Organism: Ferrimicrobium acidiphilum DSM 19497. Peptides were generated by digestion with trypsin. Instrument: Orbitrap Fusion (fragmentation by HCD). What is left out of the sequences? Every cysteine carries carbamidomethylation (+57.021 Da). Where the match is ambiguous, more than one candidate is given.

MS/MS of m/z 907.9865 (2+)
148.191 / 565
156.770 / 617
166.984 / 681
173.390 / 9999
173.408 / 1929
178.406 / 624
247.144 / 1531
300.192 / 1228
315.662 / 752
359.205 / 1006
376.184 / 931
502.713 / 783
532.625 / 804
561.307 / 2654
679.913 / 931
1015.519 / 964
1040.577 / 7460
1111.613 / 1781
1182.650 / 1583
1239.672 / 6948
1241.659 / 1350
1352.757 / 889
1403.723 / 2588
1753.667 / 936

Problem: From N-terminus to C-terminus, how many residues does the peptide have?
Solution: 17 residues in total.

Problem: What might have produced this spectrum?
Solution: VFESIGAAPITQLEPSR
ID confidence: firm
Could also be: nothing close

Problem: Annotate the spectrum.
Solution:
247.144,b2
359.205,y3
376.184,b3
1040.577,y9
1111.613,y10
1182.650,y11
1239.672,y12
1352.757,y13

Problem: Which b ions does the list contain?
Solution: b2 and b3.

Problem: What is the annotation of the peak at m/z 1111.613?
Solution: The m/z 1111.613 peak is y10, meaning the last 10 residues (APITQLEPSR), charge 1+.

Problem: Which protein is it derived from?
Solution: Molybdate ABC transporter periplasmic substrate-binding protein (FEAC_29540, A0A0D8FQA8), residues 74 to 90.